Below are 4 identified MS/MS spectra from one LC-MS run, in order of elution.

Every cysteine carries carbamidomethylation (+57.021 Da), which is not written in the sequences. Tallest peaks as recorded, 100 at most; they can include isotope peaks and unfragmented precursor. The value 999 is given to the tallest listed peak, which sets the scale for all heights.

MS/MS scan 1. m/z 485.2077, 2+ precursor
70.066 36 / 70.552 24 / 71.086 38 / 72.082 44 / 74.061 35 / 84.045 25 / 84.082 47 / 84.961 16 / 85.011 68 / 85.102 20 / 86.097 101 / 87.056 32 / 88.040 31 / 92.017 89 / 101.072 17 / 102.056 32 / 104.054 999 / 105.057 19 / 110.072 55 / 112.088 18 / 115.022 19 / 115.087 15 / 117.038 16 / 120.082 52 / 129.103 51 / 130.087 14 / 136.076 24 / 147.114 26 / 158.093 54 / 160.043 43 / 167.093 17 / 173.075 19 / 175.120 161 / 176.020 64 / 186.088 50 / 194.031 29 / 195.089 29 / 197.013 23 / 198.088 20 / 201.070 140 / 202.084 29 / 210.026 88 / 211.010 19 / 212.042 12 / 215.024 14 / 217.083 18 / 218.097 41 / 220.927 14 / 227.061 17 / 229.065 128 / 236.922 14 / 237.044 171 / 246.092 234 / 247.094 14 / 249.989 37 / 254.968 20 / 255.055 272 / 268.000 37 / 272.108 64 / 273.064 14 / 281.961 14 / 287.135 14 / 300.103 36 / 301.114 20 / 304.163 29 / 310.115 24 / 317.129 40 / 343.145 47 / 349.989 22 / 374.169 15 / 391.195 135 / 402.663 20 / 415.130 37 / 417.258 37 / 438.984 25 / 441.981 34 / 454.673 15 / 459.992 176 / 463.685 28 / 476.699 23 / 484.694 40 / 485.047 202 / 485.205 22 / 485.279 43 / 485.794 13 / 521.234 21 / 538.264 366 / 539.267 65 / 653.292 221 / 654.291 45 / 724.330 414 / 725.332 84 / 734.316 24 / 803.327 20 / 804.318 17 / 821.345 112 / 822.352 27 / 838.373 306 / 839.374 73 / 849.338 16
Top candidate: MNADFSER
Reliability: 0.99
Chemical formula: C39H60N12O15S
Matched intensity: 59%
Annotated peaks: E-H2O immonium (84.05), N immonium (87.06), D immonium (88.04), E immonium (102.06), M immonium (104.05), M immonium+i (105.06), R-NH3 immonium (112.09), F immonium (120.08), y1-NH3 (158.09), y1 (175.12), internal NA (186.09), internal SE (217.08), a2 (218.10), b2-NH3 (229.07), b2 (246.09), b2+i (247.09), y2-NH3 (287.14), b3-NH3 (300.10), internal NAD (301.11), y2 (304.16), b3 (317.13), y3-NH3 (374.17), y3 (391.20), b4-NH3 (415.13), precursor-NH3^2 (476.70), y4-NH3 (521.23), y4 (538.26), y4+i (539.27), y5 (653.29), y5+i (654.29), y6 (724.33), y6+i (725.33), y7-NH3 (821.35), y7-NH3+i (822.35), y7 (838.37), y7+i (839.37)

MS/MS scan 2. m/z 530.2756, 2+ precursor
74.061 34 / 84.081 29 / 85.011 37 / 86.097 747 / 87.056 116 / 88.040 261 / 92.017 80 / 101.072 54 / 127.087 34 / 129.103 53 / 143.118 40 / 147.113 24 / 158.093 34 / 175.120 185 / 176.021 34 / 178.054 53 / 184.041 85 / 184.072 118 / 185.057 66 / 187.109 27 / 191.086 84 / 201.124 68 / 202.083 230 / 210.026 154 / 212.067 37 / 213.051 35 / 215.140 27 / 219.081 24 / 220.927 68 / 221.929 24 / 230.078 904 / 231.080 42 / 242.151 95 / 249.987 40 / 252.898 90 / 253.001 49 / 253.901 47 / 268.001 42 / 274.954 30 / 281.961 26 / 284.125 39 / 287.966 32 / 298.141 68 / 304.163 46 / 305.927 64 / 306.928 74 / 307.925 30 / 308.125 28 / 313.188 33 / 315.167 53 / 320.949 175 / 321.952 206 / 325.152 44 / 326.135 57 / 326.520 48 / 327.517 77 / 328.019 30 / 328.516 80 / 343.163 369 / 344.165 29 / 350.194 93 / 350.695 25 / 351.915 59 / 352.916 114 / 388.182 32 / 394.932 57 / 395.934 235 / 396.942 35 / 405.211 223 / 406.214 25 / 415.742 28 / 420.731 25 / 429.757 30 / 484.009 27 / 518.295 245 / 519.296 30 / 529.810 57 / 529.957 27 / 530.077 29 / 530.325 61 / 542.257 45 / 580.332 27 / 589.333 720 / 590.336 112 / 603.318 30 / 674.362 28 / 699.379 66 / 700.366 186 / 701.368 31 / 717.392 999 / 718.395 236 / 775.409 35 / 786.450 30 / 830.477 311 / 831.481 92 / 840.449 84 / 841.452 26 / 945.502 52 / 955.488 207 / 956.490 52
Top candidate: NDIQAITER
Reliability: 0.99
Chemical formula: C43H74N14O17
Matched intensity: 66%
Annotated peaks: T immonium (74.06), L/I immonium (86.10), a1 (87.06), D immonium (88.04), Q immonium (101.07), y1-NH3 (158.09), y1 (175.12), a2 (202.08), b2-H2O (212.07), b2-NH3 (213.05), internal IT (215.14), b2 (230.08), b2+i (231.08), internal IQ (242.15), y2 (304.16), internal IQA (313.19), a3 (315.17), b3-H2O (325.15), b3-NH3 (326.14), b3 (343.16), b3+i (344.17), y6-H2O^2 (350.19), y6-H2O^2+i (350.70), y3-NH3 (388.18), y3 (405.21), y3+i (406.21), y7^2 (415.74), y4 (518.30), y4+i (519.30), b5 (542.26), y5 (589.33), y5+i (590.34), y6-H2O (699.38), y6-NH3 (700.37), y6-NH3+i (701.37), y6 (717.39), y6+i (718.40), y7 (830.48), y7+i (831.48), y8 (945.50)

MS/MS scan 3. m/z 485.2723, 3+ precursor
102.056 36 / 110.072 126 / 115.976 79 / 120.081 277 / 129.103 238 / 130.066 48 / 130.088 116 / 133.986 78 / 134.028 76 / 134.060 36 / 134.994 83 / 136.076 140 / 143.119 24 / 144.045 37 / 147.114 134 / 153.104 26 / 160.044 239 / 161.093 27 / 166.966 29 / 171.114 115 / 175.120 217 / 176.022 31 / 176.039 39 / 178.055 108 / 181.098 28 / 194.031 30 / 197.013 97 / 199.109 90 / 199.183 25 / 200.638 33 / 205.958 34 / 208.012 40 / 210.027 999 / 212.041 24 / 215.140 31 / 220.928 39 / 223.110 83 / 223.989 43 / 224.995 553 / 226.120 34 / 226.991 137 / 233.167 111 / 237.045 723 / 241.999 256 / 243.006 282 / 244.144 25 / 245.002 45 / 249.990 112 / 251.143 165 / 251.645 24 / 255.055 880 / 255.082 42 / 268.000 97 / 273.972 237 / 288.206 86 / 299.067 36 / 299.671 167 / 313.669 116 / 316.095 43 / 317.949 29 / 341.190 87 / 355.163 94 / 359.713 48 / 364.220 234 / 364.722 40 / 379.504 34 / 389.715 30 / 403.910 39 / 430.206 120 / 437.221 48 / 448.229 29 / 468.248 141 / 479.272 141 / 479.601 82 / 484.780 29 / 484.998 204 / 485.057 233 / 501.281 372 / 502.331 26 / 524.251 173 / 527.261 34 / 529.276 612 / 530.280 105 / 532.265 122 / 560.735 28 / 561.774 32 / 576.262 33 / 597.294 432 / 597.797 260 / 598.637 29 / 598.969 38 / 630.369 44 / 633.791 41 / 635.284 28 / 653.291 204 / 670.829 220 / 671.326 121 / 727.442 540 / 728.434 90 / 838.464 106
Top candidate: SREGVPTPQEILK
Reliability: 0.99
Chemical formula: C63H108N18O21
Matched intensity: 22%
Annotated peaks: E immonium (102.06), y1-H2O (129.10), y1-NH3 (130.09), y1 (147.11), b2 (244.14), b6^2 (313.67), y6^2 (364.22), y6^2+i (364.72), b4 (430.21), precursor-H2O^3 (479.27), a5 (501.28), y4 (502.33), b5 (529.28), b5+i (530.28), b10-H2O^2 (532.27), y6 (727.44)

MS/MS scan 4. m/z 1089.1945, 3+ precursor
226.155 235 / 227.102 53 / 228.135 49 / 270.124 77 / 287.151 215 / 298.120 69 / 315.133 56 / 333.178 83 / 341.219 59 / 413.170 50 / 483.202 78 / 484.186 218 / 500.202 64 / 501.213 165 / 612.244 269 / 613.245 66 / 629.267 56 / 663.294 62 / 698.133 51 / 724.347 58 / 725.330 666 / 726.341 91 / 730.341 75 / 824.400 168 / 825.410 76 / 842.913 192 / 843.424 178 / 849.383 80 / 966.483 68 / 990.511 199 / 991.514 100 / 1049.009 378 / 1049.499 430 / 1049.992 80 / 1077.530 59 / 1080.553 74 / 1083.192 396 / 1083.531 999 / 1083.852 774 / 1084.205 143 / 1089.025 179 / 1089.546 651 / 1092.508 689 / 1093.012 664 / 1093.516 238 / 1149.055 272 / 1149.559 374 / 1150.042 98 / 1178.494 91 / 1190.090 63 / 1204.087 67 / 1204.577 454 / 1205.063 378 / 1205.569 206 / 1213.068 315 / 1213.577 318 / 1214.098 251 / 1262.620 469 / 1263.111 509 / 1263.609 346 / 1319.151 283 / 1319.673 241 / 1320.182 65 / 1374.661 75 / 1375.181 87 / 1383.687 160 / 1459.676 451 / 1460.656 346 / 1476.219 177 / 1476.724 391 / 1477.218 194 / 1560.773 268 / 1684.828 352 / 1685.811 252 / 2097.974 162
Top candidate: QWGEQLVQISPEGEPKPALAEEWGASDDAK
Reliability: 0.90
Chemical formula: C144H217N37O50
Matched intensity: 63%
Annotated peaks: internal PK (226.16), internal PE (227.10), internal VQ (228.14), a2 (287.15), b2-NH3 (298.12), internal GEQ (315.13), y3 (333.18), internal QLV (341.22), internal PEGE (413.17), b4-H2O (483.20), b4-NH3 (484.19), b4 (501.21), b5-NH3 (612.24), b5-NH3+i (613.25), b5 (629.27), y7 (663.29), b6-H2O (724.35), b6-NH3 (725.33), y14^2 (730.34), b7-NH3 (824.40), b7-NH3+i (825.41), y16^2 (842.91), y8 (849.38), y20^2 (1049.01), precursor-H2O^3 (1083.19), precursor-NH3^3 (1083.53), y21^2 (1092.51), y21^2+i (1093.01), y21^2+2i (1093.52), y22^2 (1149.06), y22^2+i (1149.56), y11 (1178.49), y23-H2O^2 (1204.09), y23-NH3^2 (1204.58), y23^2 (1213.07), y23^2+i (1213.58), y24^2 (1262.62), y25^2 (1319.15), y26-NH3^2 (1374.66), y14 (1459.68), y28^2 (1476.22), y28^2+i (1476.72), y28^2+2i (1477.22), y29-NH3^2 (1560.77), y16 (1684.83)

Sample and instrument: Digestion protease: trypsin. What were the spectra measured on? Q Exactive.